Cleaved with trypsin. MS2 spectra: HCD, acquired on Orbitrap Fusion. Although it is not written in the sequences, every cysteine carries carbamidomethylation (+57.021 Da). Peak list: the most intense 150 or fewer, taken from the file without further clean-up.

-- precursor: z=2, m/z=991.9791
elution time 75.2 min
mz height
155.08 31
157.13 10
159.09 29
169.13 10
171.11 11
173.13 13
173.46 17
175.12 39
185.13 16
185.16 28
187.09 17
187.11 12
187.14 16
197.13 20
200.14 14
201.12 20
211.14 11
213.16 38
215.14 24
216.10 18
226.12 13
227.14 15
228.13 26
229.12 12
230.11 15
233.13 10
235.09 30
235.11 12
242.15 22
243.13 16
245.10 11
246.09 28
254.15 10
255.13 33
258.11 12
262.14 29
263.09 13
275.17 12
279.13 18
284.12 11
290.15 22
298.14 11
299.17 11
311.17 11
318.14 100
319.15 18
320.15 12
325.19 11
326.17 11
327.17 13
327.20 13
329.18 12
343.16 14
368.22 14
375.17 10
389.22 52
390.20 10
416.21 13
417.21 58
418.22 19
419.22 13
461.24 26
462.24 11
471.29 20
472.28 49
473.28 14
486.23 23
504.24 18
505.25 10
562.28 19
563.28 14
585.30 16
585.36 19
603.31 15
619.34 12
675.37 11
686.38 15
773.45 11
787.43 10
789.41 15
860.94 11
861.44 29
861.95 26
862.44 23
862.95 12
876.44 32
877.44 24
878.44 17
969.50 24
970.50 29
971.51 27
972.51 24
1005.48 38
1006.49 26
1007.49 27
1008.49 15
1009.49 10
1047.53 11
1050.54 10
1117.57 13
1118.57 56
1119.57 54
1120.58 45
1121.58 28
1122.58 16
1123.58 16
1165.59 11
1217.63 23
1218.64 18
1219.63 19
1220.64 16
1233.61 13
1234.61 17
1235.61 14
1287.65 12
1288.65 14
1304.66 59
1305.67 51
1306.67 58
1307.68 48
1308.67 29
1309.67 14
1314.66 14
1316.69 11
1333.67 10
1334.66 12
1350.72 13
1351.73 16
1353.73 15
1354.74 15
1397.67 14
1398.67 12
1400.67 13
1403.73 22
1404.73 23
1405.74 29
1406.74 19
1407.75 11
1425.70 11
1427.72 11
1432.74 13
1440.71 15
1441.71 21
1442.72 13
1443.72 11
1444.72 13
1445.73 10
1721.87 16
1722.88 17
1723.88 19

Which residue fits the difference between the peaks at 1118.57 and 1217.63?
The step is 99.06; valine (V) has residue mass 99.07 and matches it.

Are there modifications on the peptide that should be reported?
No modification to report.

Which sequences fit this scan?
MMPGYVSVLESNLTAQDK
How sure: 0.99

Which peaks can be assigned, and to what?
262.14 y2 | 390.20 y3 | 461.24 y4 | 562.28 y5 | 675.37 y6 | 789.41 y7 | 876.44 y8 | 1005.48 y9 | 1118.57 y10 | 1217.63 y11 | 1304.66 y12 | 1403.73 y13 | 860.94 y16^2 | 263.09 b2 | 1287.65 y12-NH3 | 235.09 a2 | 462.24 y4+i | 563.28 y5+i | 877.44 y8+i | 878.44 y8+2i | 1006.49 y9+i | 1007.49 y9+2i | 1008.49 y9+3i | 1119.57 y10+i | 1120.58 y10+2i | 1121.58 y10+3i | 1218.64 y11+i | 1219.63 y11+2i | 1220.64 y11+3i | 1288.65 y12-NH3+i | 1305.67 y12+i | 1306.67 y12+2i | 1307.68 y12+3i | 1404.73 y13+i | 1405.74 y13+2i | 1406.74 y13+3i